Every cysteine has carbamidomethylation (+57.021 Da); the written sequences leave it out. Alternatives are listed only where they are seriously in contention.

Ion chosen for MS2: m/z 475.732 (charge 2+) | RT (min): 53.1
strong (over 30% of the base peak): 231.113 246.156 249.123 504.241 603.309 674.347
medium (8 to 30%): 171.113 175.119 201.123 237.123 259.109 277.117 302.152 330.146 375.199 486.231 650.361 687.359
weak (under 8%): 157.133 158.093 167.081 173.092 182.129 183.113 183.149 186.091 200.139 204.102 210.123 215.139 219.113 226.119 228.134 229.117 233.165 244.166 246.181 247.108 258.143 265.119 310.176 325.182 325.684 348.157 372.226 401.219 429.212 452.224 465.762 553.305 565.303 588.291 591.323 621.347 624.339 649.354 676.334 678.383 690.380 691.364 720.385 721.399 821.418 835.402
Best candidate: EFAVEEAR
Posterior probability: 0.99
Close rivals: nothing close
Calculated monoisotopic mass: 949.4505 Da | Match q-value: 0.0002 | Species: Aquifex aeolicus | Specificity: one end was not made by the enzyme
Peak annotations: 175.119: y1, 246.156: y2, 375.199: y3, 504.241: y4, 603.309: y5, 674.347: y6, 821.418: y7, 277.117: b2, 348.157: b3, 158.093: y1-NH3, 486.231: y4-H2O, 259.109: b2-H2O, 330.146: b3-H2O, 429.212: b4-H2O, 249.123: a2, 171.113: int(AV), 201.123: int(VE-CO), 219.113: int(FA), 229.117: int(VE)

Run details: Material from Aquifex aeolicus was analysed. Sample conditions: strain: VF5; material: cells; medium: SME mineral medium with thiosulfate under H2/CO2; time: late exponential phase; extract: total protein extract (5% SDS), S-Trap digestion. Protease: trypsin. Tandem mass spectra were obtained on Q Exactive by means of HCD fragmentation.